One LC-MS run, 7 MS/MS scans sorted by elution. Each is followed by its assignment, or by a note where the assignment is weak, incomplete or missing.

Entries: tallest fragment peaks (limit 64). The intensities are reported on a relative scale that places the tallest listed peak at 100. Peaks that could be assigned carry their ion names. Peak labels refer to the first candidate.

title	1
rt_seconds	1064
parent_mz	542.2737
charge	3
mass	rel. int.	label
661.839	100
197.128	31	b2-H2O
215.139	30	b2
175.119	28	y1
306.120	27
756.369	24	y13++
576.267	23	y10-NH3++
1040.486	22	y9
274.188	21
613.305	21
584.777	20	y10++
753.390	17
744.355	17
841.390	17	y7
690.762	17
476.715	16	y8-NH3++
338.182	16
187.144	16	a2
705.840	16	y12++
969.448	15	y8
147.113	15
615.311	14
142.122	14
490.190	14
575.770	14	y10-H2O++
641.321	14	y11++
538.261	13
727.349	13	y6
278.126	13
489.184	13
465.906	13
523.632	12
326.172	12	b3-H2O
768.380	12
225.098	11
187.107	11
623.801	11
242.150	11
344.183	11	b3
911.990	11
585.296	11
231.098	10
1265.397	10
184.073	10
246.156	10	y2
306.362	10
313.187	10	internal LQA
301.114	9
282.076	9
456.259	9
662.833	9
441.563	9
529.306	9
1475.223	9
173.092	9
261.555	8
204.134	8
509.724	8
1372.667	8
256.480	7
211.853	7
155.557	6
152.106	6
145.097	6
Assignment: ITELQAQNSEHQAR (very high)
Elemental formula: C66H109N23O25
Monoisotopic mass: 1623.7965 Da
Mass error: +1.7 ppm
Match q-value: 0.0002

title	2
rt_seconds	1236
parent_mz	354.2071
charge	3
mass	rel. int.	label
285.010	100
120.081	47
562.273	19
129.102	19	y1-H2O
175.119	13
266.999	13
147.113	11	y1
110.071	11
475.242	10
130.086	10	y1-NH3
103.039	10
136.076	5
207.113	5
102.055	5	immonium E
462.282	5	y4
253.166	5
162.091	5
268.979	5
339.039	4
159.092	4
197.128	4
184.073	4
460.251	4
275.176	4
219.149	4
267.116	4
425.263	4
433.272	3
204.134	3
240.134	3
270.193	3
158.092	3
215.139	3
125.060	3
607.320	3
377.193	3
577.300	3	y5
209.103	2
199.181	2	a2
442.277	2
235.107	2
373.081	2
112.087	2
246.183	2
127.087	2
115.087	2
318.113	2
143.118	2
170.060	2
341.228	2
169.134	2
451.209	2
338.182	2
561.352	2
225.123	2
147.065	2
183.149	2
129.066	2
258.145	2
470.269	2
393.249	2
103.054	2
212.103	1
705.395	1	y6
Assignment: IIEKDAMIK (high)
Elemental formula: C47H85N11O14S
Monoisotopic mass: 1059.5998 Da
Mass error: -0.3 ppm
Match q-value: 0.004

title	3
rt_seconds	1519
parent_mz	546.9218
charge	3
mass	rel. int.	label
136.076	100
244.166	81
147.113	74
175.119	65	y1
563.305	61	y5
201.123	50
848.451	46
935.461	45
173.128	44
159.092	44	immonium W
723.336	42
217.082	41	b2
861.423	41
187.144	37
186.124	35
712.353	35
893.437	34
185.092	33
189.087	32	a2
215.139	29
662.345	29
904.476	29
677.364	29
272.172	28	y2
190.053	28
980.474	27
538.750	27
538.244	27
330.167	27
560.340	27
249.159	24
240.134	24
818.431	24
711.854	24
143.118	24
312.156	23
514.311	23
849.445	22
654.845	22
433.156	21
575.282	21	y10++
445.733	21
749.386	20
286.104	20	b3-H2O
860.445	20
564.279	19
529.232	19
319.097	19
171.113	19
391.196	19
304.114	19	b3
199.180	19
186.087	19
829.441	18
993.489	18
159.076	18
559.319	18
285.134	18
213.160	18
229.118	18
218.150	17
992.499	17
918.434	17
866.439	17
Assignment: SESWSEELQPGHPR (high)
Elemental formula: C70H103N21O25
Monoisotopic mass: 1637.7434 Da
Mass error: +0.1 ppm
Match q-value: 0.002

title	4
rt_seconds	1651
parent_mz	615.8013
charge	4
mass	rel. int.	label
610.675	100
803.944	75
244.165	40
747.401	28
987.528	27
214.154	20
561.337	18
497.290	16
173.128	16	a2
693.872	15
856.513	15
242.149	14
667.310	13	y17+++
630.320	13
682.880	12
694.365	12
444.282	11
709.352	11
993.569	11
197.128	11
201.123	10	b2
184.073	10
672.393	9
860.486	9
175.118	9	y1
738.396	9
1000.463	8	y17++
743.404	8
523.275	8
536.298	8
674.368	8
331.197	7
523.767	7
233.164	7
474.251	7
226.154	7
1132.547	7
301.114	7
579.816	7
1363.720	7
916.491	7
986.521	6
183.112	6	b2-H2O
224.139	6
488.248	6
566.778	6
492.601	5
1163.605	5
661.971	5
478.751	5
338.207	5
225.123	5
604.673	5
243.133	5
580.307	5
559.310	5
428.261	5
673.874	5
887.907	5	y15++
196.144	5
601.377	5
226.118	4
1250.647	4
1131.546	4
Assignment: SIFIPQEMHSTEDENQGTIKR (low)
Further peaks fit a co-eluting peptide: QIIEQDKHALLDVTPK [z=3] - 242.149 b2; 244.165 y2; 444.282 y4; 559.310 y5; 672.393 y6; 856.513 y8; 993.569 y9

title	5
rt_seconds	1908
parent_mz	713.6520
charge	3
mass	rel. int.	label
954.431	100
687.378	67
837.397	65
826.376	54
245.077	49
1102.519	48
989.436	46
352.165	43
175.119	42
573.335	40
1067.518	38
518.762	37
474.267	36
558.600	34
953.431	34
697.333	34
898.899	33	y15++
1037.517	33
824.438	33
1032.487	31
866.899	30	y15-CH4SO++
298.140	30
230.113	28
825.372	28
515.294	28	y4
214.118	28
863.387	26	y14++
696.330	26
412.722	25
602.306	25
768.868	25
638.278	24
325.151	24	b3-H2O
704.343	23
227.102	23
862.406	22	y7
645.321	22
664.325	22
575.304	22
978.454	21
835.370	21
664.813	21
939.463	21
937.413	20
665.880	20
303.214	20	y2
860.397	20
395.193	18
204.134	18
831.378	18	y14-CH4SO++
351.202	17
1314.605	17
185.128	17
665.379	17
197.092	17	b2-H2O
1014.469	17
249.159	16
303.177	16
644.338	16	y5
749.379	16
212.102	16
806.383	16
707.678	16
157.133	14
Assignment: (ac)-ATQADLMELDM(ox)AM(ox)EPDRK (low); or (ac)-ATQADLM(ox)ELDMAM(ox)EPDRK (very low)
Further peaks fit a co-eluting peptide: FGFLHEEELPDHNVAVER [z=3] - 175.119 y1; 352.165 b3; 474.267 y4; 573.335 y5; 602.306 b5; 687.378 y6; 824.438 y7; 860.397 b7; 939.463 y8; 989.436 b8; 1102.519 b9; 1314.605 b11

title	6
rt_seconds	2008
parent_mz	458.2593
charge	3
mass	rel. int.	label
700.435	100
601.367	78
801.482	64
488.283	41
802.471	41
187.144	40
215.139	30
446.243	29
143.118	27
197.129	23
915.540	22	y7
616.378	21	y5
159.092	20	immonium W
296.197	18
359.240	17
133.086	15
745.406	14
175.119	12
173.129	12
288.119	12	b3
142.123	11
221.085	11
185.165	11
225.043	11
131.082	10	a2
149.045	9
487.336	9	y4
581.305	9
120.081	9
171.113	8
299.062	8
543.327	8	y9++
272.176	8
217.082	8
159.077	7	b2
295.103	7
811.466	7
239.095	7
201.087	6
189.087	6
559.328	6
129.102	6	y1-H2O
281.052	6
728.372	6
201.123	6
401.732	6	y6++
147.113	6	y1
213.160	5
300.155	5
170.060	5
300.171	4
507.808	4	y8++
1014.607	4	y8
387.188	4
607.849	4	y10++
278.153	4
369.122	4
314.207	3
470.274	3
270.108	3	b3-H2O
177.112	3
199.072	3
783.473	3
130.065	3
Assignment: ASEAVLWEALRK (very high)
Elemental formula: C62H101N17O18
Monoisotopic mass: 1371.7510 Da
Mass error: +3.7 ppm
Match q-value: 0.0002

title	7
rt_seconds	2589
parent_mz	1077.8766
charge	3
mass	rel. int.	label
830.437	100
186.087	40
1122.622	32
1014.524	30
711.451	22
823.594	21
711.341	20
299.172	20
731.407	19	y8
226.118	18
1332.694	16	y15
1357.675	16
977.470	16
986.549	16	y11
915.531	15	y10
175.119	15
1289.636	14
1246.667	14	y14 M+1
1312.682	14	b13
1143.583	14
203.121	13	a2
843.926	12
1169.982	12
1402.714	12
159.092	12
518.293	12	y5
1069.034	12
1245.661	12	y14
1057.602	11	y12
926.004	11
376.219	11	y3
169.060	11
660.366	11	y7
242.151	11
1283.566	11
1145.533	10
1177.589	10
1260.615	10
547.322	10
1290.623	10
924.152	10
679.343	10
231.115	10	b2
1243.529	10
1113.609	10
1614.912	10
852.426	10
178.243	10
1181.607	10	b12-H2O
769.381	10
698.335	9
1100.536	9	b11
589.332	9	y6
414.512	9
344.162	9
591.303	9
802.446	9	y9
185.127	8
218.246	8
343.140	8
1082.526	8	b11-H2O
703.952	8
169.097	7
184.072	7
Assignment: MVVPTQSAQGTVIGSSPQMSGMAALAAAAAATQK (high)
Elemental formula: C135H231N39O46S3
Monoisotopic mass: 3230.6098 Da
Mass error: -0.6 ppm
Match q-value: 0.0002

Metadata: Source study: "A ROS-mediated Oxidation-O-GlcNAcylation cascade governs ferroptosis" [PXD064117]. The sample derives from Homo sapiens. Sample details: material: gel band of OGT protein; extract: SDS-PAGE in-gel trypsin digest. The protease used was trypsin. Run on Orbitrap Fusion Lumos, fragmented with HCD.